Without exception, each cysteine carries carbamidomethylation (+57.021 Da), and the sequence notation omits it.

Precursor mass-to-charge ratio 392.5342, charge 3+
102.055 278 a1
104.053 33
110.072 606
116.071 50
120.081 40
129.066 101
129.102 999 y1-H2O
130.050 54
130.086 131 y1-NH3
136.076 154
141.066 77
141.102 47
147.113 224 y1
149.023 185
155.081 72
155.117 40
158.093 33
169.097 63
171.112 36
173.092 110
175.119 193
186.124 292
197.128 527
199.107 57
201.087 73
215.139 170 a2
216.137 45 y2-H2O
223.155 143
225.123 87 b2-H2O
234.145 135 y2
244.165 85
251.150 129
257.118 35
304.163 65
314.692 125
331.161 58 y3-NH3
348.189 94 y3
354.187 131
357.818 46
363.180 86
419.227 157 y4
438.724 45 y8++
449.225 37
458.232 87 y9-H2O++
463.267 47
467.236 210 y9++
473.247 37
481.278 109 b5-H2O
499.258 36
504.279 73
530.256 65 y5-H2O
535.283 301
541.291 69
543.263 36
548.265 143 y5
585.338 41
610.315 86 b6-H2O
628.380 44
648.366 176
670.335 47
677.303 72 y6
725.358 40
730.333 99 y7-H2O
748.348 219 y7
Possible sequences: {"ELGKAEEANSK": 0.99}
Formula: C48H82N14O20 | Precursor error: -1.9 ppm | Intensity explained: 43% | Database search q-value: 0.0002 | Protein match: Liprin-alpha-3 (Ppfia3, P60469)

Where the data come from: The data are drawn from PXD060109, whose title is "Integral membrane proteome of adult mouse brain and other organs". Organism of origin: Mus musculus. Conditions of this sample: genotype: wild type; material: forebrain; extract: integral membrane fraction (carbonate-extracted); time: adult. The digest was prepared with trypsin.